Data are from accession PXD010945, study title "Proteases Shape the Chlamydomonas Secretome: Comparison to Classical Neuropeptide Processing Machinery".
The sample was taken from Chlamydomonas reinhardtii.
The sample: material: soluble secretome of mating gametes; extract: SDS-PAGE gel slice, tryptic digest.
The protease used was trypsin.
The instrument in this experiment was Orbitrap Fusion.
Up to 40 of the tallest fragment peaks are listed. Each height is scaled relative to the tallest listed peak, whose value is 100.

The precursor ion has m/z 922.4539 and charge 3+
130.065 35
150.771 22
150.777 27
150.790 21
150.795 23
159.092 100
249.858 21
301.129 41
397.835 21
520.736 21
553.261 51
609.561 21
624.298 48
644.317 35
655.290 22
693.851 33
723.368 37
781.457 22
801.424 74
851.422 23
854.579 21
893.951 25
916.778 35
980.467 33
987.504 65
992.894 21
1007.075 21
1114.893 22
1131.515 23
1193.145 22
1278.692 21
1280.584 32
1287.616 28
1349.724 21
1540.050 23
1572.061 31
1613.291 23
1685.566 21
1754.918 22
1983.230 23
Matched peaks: 159.092 [imm. W], 301.129 [internal-WN], 553.261 [y4], 624.298 [y5], 644.317 [b10²⁺], 693.851 [b11²⁺], 723.368 [y6], 801.424 [b7], 851.422 [y7], 916.778 [precursor-NH3³⁺], 980.467 [y8], 987.504 [b8], 1280.584 [y10], 1287.616 [b10]
Match: RPEYIAAWWNVVNWEQVAENYK, probable, 90%
Precursor mass error: +0.0 ppm | Explained intensity: 52% | Bonds covered: 10 of 21 | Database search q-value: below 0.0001 | From protein: Superoxide dismutase [Mn], mitochondrial (SODA, Q42684) | Location: 188-209 | Species: Chlamydomonas reinhardtii | Measured neutral mass: 2764.340 Da | Order taken from the database: R1-A7, W9-N10, N13-W14, E19-K22